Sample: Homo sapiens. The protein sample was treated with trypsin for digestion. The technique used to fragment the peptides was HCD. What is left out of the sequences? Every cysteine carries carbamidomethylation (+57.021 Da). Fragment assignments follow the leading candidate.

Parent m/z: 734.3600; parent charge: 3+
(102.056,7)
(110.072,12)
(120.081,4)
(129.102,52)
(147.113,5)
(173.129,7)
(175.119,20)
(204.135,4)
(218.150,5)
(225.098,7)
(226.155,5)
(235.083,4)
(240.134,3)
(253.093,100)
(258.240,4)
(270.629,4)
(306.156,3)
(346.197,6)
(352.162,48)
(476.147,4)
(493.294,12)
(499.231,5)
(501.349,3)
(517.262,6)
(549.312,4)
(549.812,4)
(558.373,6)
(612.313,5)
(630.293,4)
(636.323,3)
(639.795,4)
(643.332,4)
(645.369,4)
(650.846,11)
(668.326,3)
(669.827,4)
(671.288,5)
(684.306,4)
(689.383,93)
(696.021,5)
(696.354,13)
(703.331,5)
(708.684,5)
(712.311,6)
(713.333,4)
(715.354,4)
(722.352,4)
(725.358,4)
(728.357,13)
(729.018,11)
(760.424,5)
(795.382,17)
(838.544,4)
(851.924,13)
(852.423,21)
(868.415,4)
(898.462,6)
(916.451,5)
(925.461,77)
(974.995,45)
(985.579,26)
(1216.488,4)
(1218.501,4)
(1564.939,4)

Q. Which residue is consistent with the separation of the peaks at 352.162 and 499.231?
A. Gap of 147.069 observed, consistent with residue mass 147.068 for phenylalanine (F).

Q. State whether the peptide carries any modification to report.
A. No modifications to list.

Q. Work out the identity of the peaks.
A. 175.119 -> y(1) | 558.373 -> y(5) | 760.424 -> y(7) | 985.579 -> y(9) | 493.294 -> y(9)^2 | 650.846 -> y(12)^2 | 795.382 -> y(14)^2 | 851.924 -> y(15)^2 | 925.461 -> y(16)^2 | 974.995 -> y(17)^2 | 696.021 -> y(18)^3 | 253.093 -> b(2) | 352.162 -> b(3) | 499.231 -> b(4) | 612.313 -> b(5) | 1216.488 -> b(10) | 916.451 -> y(16)-H2O^2 | 235.083 -> b(2)-H2O | 225.098 -> a(2) | 728.357 -> prec-H2O^3 | 226.155 -> int PK | 476.147 -> int CEGE | 102.056 -> imm. E | 110.072 -> imm. H | 120.081 -> imm. F | 852.423 -> y(15)^2 M+1

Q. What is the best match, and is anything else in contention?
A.
* DHVFLCEGEEPKSDLKAAR: 99%